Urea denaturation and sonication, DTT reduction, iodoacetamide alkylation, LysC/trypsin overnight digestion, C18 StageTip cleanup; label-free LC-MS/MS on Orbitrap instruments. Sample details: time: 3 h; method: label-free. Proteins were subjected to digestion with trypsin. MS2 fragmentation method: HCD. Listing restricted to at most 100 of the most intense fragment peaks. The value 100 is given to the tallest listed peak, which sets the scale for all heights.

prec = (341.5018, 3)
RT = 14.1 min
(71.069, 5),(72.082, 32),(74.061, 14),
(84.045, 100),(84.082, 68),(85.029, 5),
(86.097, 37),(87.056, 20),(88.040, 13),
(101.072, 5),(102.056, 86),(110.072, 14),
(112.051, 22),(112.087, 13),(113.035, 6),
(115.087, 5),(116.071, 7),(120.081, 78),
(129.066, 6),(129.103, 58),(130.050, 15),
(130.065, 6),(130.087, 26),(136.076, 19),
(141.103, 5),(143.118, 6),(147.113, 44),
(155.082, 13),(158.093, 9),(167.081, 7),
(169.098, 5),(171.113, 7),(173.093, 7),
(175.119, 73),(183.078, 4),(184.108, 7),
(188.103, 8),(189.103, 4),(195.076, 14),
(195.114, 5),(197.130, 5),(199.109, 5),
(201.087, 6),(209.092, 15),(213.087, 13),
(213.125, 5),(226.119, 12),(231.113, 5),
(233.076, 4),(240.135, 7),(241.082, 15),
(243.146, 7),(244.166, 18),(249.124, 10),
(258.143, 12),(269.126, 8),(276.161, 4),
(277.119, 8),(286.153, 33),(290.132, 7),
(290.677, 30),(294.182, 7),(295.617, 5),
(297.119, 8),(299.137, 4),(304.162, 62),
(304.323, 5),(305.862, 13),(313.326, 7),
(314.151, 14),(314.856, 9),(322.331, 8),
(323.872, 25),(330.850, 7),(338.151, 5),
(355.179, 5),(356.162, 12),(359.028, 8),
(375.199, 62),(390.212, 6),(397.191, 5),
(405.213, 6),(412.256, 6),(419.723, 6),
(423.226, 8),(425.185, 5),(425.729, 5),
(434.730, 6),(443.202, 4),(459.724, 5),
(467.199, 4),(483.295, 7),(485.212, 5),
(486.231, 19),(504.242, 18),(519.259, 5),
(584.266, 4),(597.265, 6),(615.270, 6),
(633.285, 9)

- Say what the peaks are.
  175.119,y1
304.162,y2
375.199,y3
188.103,y3++
504.242,y4
633.285,y5
243.146,b2
390.212,b3
519.259,b4
158.093,y1-NH3
286.153,y2-H2O
486.231,y4-H2O
615.270,y5-H2O
226.119,b2-NH3
87.056,a1
405.213,int. KFE
84.045,Imm-E-H2O
84.082,Imm-K-NH3
102.056,Imm-E
112.087,Imm-R-NH3
120.081,Imm-F

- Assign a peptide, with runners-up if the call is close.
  {"NKFEEAER": "99%"}

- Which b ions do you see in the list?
  b2, b3 and b4.

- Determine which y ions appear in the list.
  y1, y2, y3, y4 and y5.